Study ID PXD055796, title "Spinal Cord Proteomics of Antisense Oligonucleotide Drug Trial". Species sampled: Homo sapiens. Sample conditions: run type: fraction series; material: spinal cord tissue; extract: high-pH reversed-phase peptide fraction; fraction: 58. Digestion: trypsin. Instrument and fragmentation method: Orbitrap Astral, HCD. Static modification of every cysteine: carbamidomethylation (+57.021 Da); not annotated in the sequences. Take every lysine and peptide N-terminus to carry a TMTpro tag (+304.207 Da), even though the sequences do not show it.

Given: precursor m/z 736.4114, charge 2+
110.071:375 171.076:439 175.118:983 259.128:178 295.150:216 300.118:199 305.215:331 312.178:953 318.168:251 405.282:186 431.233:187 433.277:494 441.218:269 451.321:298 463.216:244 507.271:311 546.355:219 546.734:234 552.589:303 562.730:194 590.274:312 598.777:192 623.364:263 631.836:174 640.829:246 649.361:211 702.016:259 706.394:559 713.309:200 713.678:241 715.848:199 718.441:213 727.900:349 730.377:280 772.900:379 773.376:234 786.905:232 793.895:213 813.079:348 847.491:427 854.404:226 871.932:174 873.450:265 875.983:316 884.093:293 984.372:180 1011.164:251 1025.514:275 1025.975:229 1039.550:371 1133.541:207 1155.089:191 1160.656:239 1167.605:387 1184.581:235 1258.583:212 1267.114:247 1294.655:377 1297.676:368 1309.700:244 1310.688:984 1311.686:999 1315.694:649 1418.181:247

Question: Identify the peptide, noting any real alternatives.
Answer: QLTAELAEHR, 0.99

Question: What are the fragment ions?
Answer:
- imm(H), 110.07
- y1+, 175.12
- y2-NH3+, 295.15
- whole tag, 305.22
- y2+, 312.18
- a1+, 405.28
- b1+, 433.28
- y3+, 441.22
- b2+, 546.36
- b9++, 649.36
- b4+, 718.44
- prec-NH3++, 727.90
- b5+, 847.49
- y9+, 1039.55
- b8+, 1160.66

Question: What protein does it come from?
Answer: PH and SEC7 domain-containing protein 2 (PSD2, Q9BQI7), residues 669 to 678.

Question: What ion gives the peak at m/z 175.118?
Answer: m/z: 175.118 | Ion: y1+ | Description: the last residue (R), charge 1+